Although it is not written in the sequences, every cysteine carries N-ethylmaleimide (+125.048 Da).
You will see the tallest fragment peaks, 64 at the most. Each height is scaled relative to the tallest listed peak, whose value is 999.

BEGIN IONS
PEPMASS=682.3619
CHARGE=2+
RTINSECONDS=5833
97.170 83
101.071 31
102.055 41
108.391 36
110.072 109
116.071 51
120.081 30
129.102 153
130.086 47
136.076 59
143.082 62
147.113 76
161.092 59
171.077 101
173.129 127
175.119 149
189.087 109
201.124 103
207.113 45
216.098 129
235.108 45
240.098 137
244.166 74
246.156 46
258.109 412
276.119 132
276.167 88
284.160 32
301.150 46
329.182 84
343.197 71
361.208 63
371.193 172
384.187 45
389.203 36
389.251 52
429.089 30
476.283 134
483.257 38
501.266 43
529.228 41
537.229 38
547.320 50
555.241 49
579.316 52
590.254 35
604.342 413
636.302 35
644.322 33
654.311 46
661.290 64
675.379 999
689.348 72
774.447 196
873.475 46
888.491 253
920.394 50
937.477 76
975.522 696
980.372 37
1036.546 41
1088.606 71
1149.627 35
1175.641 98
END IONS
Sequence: STSISNVAGASLTR, 99%
Calculated monoisotopic mass: 1362.7103 Da
Bond coverage: 12 of 13
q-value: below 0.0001
Identified fragments:
175.12  y_1
276.17  y_2
389.25  y_3
476.28  y_4
547.32  y_5
604.34  y_6
675.38  y_7
774.45  y_8
888.49  y_9
975.52  y_10
1088.61  y_11
1175.64  y_12
189.09  b_2
276.12  b_3
389.20  b_4
689.35  b_7
579.32  y_12-H2O++
171.08  b_2-H2O
258.11  b_3-H2O
371.19  b_4-H2O
161.09  a_2
361.21  a_4
173.13  internal SI-CO
201.12  internal SI
216.10  internal GAS
301.15  internal SNV
329.18  internal GASL

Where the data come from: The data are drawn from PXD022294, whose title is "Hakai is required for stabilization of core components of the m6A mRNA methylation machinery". The specimen is from Drosophila melanogaster. The protease here was trypsin. Precursors were fragmented using HCD; instrument: Q Exactive Plus.